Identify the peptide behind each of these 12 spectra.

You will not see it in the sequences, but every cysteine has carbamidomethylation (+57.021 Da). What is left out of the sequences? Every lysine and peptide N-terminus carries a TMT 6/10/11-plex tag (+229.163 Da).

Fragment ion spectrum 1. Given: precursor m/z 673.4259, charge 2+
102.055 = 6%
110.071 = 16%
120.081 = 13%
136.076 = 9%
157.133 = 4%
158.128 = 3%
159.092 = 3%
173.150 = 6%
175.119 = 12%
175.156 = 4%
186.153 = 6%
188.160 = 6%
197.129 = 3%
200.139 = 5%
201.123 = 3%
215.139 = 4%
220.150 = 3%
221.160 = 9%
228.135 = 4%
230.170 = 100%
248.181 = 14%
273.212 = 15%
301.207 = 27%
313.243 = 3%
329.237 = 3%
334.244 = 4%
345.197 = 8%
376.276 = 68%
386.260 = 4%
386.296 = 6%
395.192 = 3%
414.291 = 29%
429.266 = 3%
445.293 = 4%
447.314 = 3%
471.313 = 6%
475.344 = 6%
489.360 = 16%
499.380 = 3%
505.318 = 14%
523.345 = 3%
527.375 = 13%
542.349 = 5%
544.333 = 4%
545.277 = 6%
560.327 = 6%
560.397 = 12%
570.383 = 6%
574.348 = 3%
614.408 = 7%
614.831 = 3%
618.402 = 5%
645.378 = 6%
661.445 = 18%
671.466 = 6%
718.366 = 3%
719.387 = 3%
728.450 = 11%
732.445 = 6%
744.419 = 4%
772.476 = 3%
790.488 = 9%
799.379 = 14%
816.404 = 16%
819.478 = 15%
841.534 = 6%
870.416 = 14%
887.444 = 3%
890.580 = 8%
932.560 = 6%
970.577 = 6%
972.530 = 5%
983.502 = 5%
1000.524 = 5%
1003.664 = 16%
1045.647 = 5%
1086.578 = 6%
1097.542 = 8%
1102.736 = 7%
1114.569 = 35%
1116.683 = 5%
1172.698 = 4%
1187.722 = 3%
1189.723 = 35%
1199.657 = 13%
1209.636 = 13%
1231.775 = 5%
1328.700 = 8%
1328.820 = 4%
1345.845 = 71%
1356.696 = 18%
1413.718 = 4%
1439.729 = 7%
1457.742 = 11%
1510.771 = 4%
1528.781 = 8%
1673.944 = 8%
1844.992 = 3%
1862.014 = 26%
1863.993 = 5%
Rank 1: ALLSNIEK
Estimated confidence: 99%
What each peak is:
imm E: 102.055
intact tag: 230.170
a1: 273.212
b1: 301.207
y1: 376.276
a2: 386.296
b2: 414.291
a3: 499.380
y2: 505.318
b3: 527.375
b4: 614.408
y3: 618.402
b5: 728.450
y4: 732.445
y5: 819.478
b6: 841.534
y6: 932.560
b7: 970.577
y7: 1045.647
precursor: 1345.845

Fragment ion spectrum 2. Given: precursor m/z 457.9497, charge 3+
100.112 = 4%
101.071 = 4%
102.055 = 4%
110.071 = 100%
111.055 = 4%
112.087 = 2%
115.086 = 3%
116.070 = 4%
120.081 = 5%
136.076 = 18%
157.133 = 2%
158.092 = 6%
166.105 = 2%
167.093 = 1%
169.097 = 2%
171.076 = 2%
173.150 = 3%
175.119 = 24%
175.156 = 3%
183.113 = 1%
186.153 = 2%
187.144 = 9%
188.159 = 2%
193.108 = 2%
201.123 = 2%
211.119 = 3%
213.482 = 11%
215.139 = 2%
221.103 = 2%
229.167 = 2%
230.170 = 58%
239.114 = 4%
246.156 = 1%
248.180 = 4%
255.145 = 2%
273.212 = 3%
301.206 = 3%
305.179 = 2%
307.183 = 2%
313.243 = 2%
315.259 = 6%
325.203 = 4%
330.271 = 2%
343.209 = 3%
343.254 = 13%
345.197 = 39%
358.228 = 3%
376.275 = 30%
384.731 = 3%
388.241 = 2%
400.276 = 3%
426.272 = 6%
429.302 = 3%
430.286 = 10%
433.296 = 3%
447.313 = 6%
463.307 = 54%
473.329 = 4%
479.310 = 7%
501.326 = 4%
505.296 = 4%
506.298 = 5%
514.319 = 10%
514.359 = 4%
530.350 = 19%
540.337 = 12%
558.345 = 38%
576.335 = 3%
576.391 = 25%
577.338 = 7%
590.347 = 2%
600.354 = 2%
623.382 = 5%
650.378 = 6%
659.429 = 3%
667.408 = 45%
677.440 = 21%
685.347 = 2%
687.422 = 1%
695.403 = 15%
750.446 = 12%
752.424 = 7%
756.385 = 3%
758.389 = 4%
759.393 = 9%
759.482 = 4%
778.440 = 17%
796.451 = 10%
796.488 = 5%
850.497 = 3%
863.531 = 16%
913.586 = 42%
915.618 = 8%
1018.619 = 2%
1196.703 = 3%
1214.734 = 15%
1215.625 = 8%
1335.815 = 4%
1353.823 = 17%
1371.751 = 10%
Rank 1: INTHTLSK
Estimated confidence: 99%
What each peak is:
imm H: 110.071
intact tag: 230.170
a1: 315.259
b1: 343.254
y1: 376.275
a2: 429.302
y2: 463.307
a3: 530.350
b3-H2O: 540.337
b3: 558.345
y3: 576.391
y4-H2O: 659.429
a4: 667.408
y4: 677.440
b4: 695.403
b5-H2O: 778.440
b5: 796.451
y5-H2O: 796.488

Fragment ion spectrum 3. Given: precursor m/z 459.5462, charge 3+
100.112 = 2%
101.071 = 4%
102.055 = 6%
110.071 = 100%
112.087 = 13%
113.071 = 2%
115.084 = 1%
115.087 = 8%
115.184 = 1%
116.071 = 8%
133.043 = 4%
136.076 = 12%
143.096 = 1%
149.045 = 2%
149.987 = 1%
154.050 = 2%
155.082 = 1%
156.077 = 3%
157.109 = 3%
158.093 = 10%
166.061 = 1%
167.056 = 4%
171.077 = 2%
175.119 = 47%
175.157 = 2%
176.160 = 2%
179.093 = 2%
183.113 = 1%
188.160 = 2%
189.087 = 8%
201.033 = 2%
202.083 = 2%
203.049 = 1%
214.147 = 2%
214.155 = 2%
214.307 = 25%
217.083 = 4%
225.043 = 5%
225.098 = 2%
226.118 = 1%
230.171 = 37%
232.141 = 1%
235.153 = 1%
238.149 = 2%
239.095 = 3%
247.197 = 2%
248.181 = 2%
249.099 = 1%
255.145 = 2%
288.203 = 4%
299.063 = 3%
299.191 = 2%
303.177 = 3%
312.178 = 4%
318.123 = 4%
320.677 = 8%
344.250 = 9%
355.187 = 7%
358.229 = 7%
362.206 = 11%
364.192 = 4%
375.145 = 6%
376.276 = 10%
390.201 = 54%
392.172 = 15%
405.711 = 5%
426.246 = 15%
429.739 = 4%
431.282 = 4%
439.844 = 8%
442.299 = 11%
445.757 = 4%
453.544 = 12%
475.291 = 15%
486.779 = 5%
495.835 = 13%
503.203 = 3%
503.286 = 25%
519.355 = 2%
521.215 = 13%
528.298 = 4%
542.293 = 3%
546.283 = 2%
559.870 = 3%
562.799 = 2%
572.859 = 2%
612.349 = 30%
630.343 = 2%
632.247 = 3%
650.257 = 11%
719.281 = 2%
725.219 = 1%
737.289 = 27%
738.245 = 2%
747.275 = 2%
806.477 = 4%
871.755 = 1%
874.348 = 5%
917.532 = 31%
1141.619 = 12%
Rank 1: CIHSEEGCR
Estimated confidence: 99%
What each peak is:
imm E: 102.055
imm H: 110.071
imm R-NH3: 112.087
imm C(cam): 133.043
y1-H2O: 157.109
y1-NH3: 158.093
y1: 175.119
int(SE-CO): 189.087
int(SE): 217.083
int(HS): 225.098
intact tag: 230.171
y2-NH3: 318.123
b3(2+): 320.677
b4-H2O(2+): 355.187
a1: 362.206
b4(2+): 364.192
y3-NH3: 375.145
b1: 390.201
y3: 392.172
precursor-H2O(3+): 453.544
a2: 475.291
y4-H2O: 503.203
b2: 503.286
y4: 521.215
a3: 612.349
y5-H2O: 632.247
y5: 650.257
y6-H2O: 719.281
y6: 737.289
y7: 874.348

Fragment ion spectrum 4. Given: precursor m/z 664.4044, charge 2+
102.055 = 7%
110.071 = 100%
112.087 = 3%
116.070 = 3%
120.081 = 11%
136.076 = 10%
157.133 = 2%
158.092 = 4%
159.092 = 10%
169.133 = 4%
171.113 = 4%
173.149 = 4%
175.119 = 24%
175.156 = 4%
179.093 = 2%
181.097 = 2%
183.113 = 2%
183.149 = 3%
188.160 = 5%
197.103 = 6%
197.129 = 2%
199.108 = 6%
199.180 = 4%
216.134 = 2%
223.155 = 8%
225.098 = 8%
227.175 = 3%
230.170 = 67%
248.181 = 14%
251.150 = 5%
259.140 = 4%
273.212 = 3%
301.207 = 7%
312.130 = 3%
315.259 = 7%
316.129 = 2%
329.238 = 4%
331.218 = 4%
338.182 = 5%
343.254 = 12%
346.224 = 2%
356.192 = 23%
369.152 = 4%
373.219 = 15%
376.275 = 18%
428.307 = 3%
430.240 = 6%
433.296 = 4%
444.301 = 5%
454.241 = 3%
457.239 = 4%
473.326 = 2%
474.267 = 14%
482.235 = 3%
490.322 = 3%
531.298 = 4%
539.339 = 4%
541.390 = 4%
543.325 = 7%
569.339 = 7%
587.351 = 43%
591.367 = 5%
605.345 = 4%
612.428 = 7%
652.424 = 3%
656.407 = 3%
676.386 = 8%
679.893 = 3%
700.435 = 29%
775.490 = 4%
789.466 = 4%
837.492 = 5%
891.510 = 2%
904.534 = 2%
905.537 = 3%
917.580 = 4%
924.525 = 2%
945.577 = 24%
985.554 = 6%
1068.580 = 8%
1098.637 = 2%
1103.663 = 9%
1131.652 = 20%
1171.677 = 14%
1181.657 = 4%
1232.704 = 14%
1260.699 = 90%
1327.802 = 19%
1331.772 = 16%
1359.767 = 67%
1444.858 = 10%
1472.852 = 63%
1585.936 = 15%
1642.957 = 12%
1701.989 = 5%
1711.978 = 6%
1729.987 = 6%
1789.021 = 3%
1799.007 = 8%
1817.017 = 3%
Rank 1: LFGELYK
Estimated confidence: 90%
What each peak is:
imm E: 102.055
imm F: 120.081
imm Y: 136.076
intact tag: 230.170
a1: 315.259
b1: 343.254
y1: 376.275
b2: 490.322
y2: 539.339
y3: 652.424
b4: 676.386
b5: 789.466
y6: 985.554
precursor: 1327.802

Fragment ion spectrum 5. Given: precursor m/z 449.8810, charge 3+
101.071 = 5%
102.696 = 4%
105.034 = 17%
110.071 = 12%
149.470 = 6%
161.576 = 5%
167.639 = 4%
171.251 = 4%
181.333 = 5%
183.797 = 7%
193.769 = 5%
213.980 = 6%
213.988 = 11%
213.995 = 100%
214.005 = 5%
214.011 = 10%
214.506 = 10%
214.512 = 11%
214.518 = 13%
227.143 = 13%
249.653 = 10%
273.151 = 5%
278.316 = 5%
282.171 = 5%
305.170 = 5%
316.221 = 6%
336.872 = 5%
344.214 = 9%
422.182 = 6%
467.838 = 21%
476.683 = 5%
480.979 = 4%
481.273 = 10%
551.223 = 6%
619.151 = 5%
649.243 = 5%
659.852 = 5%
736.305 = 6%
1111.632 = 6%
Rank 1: GGHQTSESCR
Estimated confidence: 90%
What each peak is:
imm Q: 101.071
imm H: 110.071
b4(2+): 305.170
a2: 316.221
b2: 344.214
y3: 422.182
b3: 481.273
y4: 551.223

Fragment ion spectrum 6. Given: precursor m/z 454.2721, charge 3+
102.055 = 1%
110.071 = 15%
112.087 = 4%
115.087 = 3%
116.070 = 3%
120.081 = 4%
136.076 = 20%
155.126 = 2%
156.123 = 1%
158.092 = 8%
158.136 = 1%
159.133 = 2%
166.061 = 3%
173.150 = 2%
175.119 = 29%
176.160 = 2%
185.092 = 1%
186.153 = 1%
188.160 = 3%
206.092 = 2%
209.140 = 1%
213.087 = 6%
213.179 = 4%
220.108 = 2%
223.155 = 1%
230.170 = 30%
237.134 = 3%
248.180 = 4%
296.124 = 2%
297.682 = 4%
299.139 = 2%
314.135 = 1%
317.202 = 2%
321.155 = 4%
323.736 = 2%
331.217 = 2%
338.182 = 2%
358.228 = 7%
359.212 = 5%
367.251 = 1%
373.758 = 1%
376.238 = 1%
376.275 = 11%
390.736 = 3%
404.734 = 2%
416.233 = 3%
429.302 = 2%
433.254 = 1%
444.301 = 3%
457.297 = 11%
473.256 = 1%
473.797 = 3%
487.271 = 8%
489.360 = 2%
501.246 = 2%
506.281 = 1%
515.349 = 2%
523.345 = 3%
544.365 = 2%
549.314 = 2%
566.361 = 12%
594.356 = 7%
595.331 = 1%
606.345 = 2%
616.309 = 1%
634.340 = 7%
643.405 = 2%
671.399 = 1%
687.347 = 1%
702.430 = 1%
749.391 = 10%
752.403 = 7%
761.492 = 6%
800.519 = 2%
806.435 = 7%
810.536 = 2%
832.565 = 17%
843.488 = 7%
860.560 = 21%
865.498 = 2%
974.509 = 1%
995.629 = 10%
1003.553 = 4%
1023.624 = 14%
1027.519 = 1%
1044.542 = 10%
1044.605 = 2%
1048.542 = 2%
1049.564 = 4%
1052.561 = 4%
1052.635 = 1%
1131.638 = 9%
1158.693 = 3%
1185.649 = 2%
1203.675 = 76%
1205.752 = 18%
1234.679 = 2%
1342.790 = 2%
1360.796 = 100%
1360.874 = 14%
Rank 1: SKSVYYR
Estimated confidence: 99%
What each peak is:
imm R-NH3: 112.087
imm Y: 136.076
y1-NH3: 158.092
y1: 175.119
intact tag: 230.170
b1: 317.202
y2-NH3: 321.155
y2: 338.182
y3: 501.246
y5: 687.347
b3: 761.492
a4: 832.565
b4: 860.560
a5: 995.629
b5: 1023.624
y6: 1044.605
precursor: 1360.796

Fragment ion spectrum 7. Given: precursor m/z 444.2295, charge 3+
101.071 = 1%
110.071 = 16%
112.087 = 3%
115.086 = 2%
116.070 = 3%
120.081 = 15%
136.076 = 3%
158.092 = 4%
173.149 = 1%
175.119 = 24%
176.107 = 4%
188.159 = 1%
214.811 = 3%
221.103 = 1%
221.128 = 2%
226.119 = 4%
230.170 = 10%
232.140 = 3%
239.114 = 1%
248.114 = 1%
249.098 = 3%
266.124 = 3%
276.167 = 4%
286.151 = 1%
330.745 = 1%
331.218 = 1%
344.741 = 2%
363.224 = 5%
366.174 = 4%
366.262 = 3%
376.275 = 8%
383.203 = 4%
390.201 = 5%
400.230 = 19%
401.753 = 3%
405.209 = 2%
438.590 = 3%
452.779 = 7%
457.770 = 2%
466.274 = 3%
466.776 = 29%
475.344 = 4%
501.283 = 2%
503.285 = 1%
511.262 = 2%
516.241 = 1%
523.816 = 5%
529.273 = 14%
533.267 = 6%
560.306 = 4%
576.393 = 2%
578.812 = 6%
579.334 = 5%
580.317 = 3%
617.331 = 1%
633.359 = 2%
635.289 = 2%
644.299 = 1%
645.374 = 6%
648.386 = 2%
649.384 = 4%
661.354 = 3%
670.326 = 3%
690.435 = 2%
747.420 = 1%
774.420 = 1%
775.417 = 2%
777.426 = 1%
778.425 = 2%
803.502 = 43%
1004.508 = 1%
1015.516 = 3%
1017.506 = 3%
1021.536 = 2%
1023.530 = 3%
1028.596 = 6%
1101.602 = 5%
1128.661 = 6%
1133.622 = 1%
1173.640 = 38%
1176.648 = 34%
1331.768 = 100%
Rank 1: CLGTHQETR
Estimated confidence: 90%
What each peak is:
imm Q: 101.071
imm H: 110.071
imm R-NH3: 112.087
y1-NH3: 158.092
y1: 175.119
intact tag: 230.170
y2: 276.167
b1: 390.201
y3: 405.209
b2: 503.285
y4-NH3: 516.241
y4: 533.267
b3: 560.306
a4: 633.359
b4: 661.354
y5: 670.326

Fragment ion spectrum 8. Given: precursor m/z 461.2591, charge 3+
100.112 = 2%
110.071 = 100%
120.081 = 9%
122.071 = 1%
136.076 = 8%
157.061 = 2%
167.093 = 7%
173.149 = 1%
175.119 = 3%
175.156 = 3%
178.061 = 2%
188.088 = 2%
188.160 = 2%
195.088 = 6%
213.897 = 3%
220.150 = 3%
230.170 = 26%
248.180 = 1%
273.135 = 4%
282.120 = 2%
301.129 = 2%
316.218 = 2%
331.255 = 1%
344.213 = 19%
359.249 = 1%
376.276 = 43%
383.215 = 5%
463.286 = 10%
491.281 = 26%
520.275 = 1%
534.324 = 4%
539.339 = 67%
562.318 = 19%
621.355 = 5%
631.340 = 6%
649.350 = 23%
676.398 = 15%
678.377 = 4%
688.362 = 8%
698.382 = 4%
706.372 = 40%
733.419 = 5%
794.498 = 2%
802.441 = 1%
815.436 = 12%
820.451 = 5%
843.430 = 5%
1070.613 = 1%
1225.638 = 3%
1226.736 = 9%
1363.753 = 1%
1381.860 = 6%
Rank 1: NFASGHYK
Estimated confidence: 99%
What each peak is:
imm H: 110.071
imm F: 120.081
imm Y: 136.076
int(GH-CO): 167.093
int(GH): 195.088
intact tag: 230.170
int(HY-CO): 273.135
int(SGH): 282.120
int(HY): 301.129
a1: 316.218
b1: 344.213
y1-NH3: 359.249
y1: 376.276
a2: 463.286
b2: 491.281
a3: 534.324
y2: 539.339
b3: 562.318
a4: 621.355
b4-H2O: 631.340
b4: 649.350
y3: 676.398
a5: 678.377
b5-H2O: 688.362
b5: 706.372
y4: 733.419
y5-H2O: 802.441
a6: 815.436
y5: 820.451
b6: 843.430

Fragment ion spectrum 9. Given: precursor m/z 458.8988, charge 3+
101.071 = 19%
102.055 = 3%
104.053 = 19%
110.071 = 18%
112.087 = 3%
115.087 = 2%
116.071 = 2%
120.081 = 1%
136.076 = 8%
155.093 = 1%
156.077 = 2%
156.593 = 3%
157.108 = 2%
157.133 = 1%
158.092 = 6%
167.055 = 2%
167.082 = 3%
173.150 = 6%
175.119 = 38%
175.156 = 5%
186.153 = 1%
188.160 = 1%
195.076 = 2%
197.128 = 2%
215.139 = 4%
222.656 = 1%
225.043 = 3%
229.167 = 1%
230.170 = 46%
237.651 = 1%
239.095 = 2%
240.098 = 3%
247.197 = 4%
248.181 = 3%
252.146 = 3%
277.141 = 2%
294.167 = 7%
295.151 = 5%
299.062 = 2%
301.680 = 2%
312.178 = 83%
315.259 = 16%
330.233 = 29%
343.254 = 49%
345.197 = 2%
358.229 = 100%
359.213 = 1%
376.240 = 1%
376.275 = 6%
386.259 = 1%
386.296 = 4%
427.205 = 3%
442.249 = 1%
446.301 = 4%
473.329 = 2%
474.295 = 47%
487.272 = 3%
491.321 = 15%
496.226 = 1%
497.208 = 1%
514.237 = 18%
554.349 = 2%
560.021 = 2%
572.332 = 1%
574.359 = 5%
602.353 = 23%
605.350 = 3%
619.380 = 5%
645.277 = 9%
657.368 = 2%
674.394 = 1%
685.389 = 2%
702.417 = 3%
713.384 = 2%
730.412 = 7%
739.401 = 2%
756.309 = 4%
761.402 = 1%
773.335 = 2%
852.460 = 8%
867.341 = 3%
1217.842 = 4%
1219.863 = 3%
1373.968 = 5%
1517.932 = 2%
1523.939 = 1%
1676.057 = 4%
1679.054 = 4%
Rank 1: IMQQMSDHR
Estimated confidence: 99%
What each peak is:
imm Q: 101.071
imm M: 104.053
imm H: 110.071
imm R-NH3: 112.087
y2(2+): 156.593
y1-H2O: 157.108
y1-NH3: 158.092
y1: 175.119
intact tag: 230.170
y2-H2O: 294.167
y2-NH3: 295.151
y2: 312.178
a1: 315.259
b1: 343.254
y3: 427.205
a2: 446.301
b2: 474.295
y4-H2O: 496.226
y4-NH3: 497.208
y4: 514.237
a3: 574.359
b3: 602.353
y5: 645.277
a4: 702.417
b4-NH3: 713.384
b4: 730.412
y6-NH3: 756.309
y6: 773.335

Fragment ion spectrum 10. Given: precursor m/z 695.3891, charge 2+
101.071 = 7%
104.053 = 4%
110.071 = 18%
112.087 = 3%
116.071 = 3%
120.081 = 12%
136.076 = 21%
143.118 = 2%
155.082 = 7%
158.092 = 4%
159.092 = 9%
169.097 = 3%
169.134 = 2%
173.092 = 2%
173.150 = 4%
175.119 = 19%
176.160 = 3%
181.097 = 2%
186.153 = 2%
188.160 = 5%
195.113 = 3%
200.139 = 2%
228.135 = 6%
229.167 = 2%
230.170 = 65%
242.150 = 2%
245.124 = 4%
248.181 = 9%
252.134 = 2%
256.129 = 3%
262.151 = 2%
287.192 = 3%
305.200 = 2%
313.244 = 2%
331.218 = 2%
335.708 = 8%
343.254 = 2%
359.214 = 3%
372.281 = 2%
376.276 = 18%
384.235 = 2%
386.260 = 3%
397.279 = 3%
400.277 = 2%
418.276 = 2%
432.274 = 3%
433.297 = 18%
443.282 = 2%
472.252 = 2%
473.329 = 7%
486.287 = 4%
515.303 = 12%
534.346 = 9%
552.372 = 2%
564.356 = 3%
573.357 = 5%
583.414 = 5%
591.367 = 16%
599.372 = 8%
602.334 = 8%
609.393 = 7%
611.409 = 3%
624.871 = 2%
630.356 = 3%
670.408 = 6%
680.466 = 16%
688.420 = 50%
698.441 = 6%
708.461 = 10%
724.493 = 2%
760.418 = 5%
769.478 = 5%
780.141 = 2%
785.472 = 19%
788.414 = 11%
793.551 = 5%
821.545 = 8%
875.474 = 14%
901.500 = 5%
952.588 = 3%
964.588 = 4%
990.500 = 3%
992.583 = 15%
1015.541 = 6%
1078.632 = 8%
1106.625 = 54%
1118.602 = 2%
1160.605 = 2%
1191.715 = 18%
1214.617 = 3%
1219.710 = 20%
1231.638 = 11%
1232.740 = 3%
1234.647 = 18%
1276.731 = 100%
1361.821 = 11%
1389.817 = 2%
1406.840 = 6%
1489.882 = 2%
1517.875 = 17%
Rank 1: GIDSWINLSR
Estimated confidence: 90%
What each peak is:
imm R-NH3: 112.087
y1-NH3: 158.092
imm W: 159.092
y1: 175.119
intact tag: 230.170
y2-NH3: 245.124
y2: 262.151
b1: 287.192
a2: 372.281
b2: 400.277
y4-NH3: 472.252
b3: 515.303
b4: 602.334
a5: 760.418
b5: 788.414
y7: 875.474
b6: 901.500
y8: 990.500
b7: 1015.541

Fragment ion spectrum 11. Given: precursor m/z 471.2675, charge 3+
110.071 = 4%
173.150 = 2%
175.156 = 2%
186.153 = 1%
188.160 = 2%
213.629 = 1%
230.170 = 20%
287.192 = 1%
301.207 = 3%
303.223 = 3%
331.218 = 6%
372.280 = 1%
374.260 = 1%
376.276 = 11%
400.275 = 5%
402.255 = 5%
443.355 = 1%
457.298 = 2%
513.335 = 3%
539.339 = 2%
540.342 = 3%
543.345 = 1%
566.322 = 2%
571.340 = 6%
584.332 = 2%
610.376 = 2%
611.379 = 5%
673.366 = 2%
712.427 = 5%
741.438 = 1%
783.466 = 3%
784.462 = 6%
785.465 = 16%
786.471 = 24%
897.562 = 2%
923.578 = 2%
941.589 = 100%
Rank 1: INNPACHK
Estimated confidence: 90%
What each peak is:
imm H: 110.071
intact tag: 230.170
y1: 376.276
b2: 457.298
y2: 513.335
a3: 543.345
b3: 571.340
y3: 673.366

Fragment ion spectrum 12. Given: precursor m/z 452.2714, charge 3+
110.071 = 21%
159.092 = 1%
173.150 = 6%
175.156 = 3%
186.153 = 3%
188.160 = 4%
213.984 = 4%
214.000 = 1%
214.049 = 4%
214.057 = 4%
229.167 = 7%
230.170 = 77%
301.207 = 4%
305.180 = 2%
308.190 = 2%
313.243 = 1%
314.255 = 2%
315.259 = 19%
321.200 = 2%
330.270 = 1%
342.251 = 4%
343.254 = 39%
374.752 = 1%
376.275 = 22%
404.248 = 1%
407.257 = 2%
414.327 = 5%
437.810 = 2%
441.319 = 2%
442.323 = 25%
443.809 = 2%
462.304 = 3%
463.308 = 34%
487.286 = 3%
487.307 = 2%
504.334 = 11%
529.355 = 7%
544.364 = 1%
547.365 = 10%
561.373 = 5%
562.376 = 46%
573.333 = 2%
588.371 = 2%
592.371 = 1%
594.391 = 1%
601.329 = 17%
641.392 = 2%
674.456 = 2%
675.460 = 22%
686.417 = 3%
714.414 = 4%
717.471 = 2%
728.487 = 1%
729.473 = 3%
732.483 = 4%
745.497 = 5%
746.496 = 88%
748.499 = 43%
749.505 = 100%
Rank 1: AWNLHQK
Estimated confidence: 90%
What each peak is:
imm H: 110.071
imm W: 159.092
intact tag: 230.170
b1: 301.207
y3(2+): 321.200
y1: 376.275
b2: 487.286
y2-NH3: 487.307
y2: 504.334
a3: 573.333
b3: 601.329
y3: 641.392
a4: 686.417
b4: 714.414

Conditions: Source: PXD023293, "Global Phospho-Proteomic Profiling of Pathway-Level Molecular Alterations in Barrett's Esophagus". Sample organism: Homo sapiens. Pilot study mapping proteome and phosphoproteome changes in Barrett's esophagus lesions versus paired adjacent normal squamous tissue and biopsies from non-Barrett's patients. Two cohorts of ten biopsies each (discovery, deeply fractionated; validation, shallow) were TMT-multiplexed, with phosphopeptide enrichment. The protease here was trypsin. Instrument used: Q Exactive HF-X. Fragments with a clear isotope pattern were recalculated as singly charged ions.